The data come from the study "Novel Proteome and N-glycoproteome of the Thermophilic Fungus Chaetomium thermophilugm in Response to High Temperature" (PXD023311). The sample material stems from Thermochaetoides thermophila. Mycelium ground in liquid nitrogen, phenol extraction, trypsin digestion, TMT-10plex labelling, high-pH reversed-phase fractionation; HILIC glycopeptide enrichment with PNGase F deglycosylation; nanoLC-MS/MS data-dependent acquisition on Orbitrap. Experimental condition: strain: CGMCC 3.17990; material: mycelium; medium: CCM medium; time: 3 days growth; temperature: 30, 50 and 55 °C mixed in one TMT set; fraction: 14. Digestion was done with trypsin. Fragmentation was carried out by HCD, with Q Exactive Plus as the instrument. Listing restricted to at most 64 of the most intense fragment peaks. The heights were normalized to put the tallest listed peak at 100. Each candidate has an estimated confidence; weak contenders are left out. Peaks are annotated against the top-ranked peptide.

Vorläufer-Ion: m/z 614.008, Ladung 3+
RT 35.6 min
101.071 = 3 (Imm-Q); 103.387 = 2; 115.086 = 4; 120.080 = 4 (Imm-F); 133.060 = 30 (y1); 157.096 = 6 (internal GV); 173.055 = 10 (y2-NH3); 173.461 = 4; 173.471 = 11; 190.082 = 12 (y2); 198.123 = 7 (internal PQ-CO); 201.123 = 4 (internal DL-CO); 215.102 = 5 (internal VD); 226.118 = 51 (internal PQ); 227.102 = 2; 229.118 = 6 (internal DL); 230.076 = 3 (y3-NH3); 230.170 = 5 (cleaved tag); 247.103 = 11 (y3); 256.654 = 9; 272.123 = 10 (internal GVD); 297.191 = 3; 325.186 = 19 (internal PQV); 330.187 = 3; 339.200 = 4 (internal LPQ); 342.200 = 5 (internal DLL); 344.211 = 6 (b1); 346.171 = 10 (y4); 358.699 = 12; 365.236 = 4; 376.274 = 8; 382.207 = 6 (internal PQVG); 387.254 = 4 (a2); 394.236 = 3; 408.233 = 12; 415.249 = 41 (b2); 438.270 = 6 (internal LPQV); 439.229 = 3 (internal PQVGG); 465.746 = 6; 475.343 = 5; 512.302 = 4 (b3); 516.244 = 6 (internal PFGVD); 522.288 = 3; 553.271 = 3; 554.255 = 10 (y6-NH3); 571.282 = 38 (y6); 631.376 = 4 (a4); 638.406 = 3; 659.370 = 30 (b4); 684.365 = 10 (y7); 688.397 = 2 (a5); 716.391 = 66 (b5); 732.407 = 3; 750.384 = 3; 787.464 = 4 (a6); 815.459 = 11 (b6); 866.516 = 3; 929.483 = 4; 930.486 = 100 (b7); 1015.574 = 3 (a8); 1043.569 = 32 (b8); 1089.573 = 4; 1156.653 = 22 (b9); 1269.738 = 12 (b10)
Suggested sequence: [+229.1629]-NAPFGVDLLLPQVGGN
Reliability: 0.99
Modifications: a TMT 6/10/11-plex tag on the N-terminus
Calculated monoisotopic mass: 1839.0093 Da
Bonds covered: 14 of 15
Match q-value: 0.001
Source protein: 2-nitropropane dioxygenase-like protein (CTHT_0038630, G0S8M6)
Organism: Chaetomium thermophilum
Specificity: one end was not made by the enzyme